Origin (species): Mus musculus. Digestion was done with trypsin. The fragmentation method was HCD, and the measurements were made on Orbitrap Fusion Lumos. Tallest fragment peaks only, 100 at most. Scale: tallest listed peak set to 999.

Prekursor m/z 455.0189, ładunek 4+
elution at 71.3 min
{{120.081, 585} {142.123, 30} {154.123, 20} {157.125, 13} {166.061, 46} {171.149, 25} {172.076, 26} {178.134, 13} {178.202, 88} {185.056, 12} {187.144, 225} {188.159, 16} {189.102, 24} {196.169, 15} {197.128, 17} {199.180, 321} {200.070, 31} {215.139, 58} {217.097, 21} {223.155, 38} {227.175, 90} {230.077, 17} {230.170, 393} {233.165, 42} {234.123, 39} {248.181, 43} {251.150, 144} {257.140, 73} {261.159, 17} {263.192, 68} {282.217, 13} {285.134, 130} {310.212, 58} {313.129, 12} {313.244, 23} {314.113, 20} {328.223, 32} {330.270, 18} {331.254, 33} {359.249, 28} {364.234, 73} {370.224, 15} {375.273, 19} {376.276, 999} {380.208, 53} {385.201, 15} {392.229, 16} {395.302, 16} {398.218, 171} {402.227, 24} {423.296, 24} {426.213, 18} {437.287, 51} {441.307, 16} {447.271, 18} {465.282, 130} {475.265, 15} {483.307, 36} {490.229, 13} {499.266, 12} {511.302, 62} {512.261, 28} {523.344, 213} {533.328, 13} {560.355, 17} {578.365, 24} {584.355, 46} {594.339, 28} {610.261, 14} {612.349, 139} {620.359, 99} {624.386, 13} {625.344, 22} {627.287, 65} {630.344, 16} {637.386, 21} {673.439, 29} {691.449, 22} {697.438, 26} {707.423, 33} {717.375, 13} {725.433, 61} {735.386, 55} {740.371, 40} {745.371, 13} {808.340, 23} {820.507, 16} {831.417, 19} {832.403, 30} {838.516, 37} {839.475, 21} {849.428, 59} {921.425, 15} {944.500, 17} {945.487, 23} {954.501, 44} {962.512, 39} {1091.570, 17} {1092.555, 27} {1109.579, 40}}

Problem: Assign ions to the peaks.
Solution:
376.28	y1 +K[TMT6plex]
523.34	y2 +F
637.39	y3 +N
227.18	b2 +LL
328.22	b3 +T
441.31	b4 +I
691.45	b6 +IH
838.52	b7 +F
533.33	b9++ +IN
359.25	y1-NH3
620.36	y3-NH3
735.39	y4-NH3
849.43	y5-NH3
962.51	y6-NH3
1109.58	y7-NH3
310.21	b3-H2O
423.30	b4-H2O
673.44	b6-H2O
820.51	b7-H2O
199.18	a2
187.14	internal LT-CO
197.13	internal LT-H2O
215.14	internal LT
223.16	internal IH-CO
230.08	internal ND
233.17	internal FI-CO
251.15	internal IH
257.14	internal HF-CO
261.16	internal FI
285.13	internal HF
364.23	internal IIH
398.22	internal IHF
465.28	internal TIIH
490.23	internal FIND
511.30	internal IIHF
512.26	internal HFIN
120.08	F immonium
230.17	cleaved tag

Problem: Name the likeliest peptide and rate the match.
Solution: LLTIIHFINDNFK[TMT6plex] (very high)